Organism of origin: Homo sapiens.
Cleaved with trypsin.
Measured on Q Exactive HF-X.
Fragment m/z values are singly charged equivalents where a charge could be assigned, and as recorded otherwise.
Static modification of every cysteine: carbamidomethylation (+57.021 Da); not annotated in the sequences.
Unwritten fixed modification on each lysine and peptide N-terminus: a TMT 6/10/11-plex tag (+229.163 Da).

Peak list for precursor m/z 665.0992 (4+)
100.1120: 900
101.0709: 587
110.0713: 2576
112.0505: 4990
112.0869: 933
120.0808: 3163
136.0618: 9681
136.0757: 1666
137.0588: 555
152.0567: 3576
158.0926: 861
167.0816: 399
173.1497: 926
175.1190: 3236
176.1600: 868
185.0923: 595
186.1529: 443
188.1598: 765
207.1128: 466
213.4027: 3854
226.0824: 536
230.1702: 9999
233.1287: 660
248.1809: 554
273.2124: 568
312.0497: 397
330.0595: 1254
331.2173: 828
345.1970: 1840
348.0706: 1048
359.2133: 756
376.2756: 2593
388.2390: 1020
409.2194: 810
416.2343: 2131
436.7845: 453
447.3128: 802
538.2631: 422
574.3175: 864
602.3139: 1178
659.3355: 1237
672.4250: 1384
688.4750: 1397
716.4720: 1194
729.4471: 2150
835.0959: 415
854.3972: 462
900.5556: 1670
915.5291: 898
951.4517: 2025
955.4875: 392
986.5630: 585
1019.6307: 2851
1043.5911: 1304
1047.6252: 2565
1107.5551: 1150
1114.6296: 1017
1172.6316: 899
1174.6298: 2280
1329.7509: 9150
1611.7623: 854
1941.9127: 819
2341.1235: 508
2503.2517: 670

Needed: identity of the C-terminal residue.
Arginine, written R.

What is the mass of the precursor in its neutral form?
That works out to 2656.368 Da: (m/z − 1.00728) × 4.

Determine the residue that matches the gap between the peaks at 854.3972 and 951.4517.
The spacing comes out at 97.0545. That corresponds to proline (P), residue mass 97.0528.

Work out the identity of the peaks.
- y1 +R, 175.1190
- y3 +SF, 409.2194
- y4 +E, 538.2631
- y7 +STQ, 854.3972
- y8 +P, 951.4517
- y9 +R, 1107.5551
- y16, 1941.9127
- b1 +E, 359.2133
- b2 +K, 716.4720
- b4 +PS, 900.5556
- b5 +F, 1047.6252
- y1-NH3, 158.0926
- a1, 331.2173
- a2, 688.4750
- a5, 1019.6307
- Imm-Q, 101.0709
- Imm-R-NH3, 112.0869
- Imm-F, 120.0808
- Imm-Y, 136.0757
- whole tag, 230.1702

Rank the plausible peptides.
1. EKPSFPYQDRPSTQESFR 99%

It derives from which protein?
Inactive tyrosine-protein kinase PRAG1 (PRAG1, Q86YV5), residues 191 to 208.

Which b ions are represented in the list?
b1, b2, b4 and b5.